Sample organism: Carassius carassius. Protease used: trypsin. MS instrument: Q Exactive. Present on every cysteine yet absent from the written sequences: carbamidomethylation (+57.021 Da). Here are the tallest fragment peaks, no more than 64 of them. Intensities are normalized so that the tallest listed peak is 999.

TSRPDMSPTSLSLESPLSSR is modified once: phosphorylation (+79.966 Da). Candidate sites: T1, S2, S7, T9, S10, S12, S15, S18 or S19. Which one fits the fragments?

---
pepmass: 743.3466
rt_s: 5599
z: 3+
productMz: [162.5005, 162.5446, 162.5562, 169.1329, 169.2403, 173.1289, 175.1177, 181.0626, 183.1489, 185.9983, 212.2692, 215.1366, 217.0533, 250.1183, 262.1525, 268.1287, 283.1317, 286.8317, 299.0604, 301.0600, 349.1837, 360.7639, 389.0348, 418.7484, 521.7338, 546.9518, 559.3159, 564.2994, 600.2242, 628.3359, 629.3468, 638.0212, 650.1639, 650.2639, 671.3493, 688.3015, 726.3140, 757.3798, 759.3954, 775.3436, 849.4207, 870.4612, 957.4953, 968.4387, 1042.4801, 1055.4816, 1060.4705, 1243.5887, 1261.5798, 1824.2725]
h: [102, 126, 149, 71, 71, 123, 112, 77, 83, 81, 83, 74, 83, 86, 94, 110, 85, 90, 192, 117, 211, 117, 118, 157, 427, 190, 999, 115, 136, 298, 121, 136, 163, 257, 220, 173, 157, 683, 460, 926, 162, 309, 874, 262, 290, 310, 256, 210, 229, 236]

The modification lies on S15, hence TSRPDMSPTSLSLES(ph)PLSSR. A modification at S15 accounts for y6 at 726.3140 and y8 at 968.4387, whereas one at S12 does not. The site that agrees with y3 at 349.1837 and y5 at 559.3159 is S15 and not S18. What is seen for y2 at 262.1525, y3 at 349.1837 and y5 at 559.3159 fits S15 and does not fit S19.

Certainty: 99%
Peak labels:
- y1, 175.1177
- y2, 262.1525
- y3, 349.1837
- b10-H2O²⁺, 521.7338
- y5, 559.3159
- y6-H3PO4, 628.3359
- b6, 688.3015
- y6, 726.3140
- y7-H3PO4, 757.3798
- b7, 775.3436
- y8-H3PO4, 870.4612
- y9-H3PO4, 957.4953
- y8, 968.4387
- b10-H2O, 1042.4801
- y9, 1055.4816
- b10, 1060.4705